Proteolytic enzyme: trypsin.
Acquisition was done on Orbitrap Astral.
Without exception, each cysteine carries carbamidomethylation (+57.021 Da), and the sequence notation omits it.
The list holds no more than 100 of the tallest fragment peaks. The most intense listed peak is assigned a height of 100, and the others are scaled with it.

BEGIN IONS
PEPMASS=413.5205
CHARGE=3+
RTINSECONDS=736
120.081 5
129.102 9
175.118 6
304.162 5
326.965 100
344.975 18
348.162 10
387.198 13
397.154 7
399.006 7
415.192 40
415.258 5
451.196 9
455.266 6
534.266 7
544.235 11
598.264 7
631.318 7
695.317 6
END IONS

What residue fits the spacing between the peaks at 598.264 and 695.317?
The gap comes to 97.053. The residue that fits is proline (P), residue mass 97.053.

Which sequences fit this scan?
NKDGEPFM[Oxidation]ER
Probability: 0.99

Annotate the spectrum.
415.192 b4+, 387.198 a4+, 544.235 b5+, 348.162 y5++, 451.196 y3+, 631.318 y5-CH4SO+, 598.264 y4+, 534.266 y4-CH4SO+, 175.118 y1+, 695.317 y5+, 120.081 imm. F, 304.162 y2+

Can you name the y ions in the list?
y1, y2, y3, y4 and y5.